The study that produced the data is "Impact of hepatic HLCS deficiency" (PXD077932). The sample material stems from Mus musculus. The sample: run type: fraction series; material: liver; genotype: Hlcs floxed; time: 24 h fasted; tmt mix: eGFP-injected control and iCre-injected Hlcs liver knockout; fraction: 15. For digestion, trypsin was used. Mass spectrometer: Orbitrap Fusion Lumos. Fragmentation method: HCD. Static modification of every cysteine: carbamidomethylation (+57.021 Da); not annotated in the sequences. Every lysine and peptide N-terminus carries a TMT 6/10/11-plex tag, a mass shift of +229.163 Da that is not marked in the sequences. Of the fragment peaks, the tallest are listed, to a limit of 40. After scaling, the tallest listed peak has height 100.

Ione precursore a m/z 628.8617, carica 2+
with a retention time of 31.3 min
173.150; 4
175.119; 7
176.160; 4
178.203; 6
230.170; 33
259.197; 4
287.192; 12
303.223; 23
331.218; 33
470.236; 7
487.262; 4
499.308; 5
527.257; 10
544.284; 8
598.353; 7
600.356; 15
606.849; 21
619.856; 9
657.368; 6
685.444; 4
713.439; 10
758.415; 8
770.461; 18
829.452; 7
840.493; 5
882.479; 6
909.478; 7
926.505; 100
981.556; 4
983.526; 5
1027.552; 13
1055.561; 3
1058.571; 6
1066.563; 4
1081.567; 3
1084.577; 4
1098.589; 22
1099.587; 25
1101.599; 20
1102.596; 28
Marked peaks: 175.119 y1 +R; 487.262 y4 +PNT; 544.284 y5 +G; 657.368 y6 +L; 758.415 y7 +T; 829.452 y8 +A; 926.505 y9 +P; 331.218 b1 +T; 499.308 b3 +PA; 600.356 b4 +T; 713.439 b5 +L; 770.461 b6 +G; 981.556 b8 +PN; 470.236 y4-NH3; 527.257 y5-NH3; 909.478 y9-NH3; 303.223 a1; 685.444 a5; 619.856 precursor-H2O++; 230.170 cleaved tag
Proposed peptides:
* TPATLGPNTR 99%
Calculated mass: 1255.7087 Da; Precursor mass error: +0.1 ppm; Share of listed intensity explained: 61%; Bond coverage: 8 of 9; Neutral mass: 1255.709 Da; Order taken from the database: P7-N8